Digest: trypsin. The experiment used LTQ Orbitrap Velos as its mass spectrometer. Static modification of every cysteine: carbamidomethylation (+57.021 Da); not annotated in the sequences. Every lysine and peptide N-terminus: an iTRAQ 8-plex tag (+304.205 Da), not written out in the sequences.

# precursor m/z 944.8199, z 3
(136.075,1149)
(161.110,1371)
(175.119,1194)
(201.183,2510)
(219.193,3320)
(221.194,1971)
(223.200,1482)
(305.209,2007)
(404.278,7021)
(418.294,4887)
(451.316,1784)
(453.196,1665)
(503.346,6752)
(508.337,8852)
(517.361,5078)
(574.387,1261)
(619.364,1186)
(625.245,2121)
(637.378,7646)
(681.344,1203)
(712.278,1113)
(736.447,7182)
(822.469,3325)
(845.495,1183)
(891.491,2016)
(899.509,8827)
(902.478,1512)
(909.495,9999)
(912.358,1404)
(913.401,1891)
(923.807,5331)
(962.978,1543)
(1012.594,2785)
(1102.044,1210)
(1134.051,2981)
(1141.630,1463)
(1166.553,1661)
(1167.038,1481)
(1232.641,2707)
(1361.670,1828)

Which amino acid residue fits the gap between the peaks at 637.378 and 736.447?
Peak-to-peak difference 99.069; matches valine (V), residue mass 99.068.

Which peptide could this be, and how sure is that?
{"LVGTM[+15.9949]SPPEEGDSAEIYVEGK": "almost certain, 99%"}

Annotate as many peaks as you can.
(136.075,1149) Imm-Y
(161.110,1371) ?
(175.119,1194) ?
(201.183,2510) ?
(219.193,3320) ?
(221.194,1971) ?
(223.200,1482) ?
(305.209,2007) cleaved tag
(404.278,7021) ?
(418.294,4887) b1
(451.316,1784) y1
(453.196,1665) int(PPEE)
(503.346,6752) ?
(508.337,8852) y2
(517.361,5078) b2
(574.387,1261) b3
(619.364,1186) y3-H2O
(625.245,2121) int(PPEEGD)
(637.378,7646) y3
(681.344,1203) ?
(712.278,1113) ?
(736.447,7182) y4
(822.469,3325) b5
(845.495,1183) b6-CH4SO
(891.491,2016) b6-H2O
(899.509,8827) y5
(902.478,1512) ?
(909.495,9999) b6
(912.358,1404) ?
(913.401,1891) ?
(923.807,5331) ?
(962.978,1543) ?
(1012.594,2785) y6
(1102.044,1210) ?
(1134.051,2981) ?
(1141.630,1463) y7
(1166.553,1661) ?
(1167.038,1481) ?
(1232.641,2707) b9
(1361.670,1828) ?

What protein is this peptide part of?
Acylphosphatase-like domain-containing protein (PHATRDRAFT_44922, B7FW44), residues 97 to 117.

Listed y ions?
y1, y2, y3, y4, y5, y6 and y7.

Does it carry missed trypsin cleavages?
Missed sites: 0.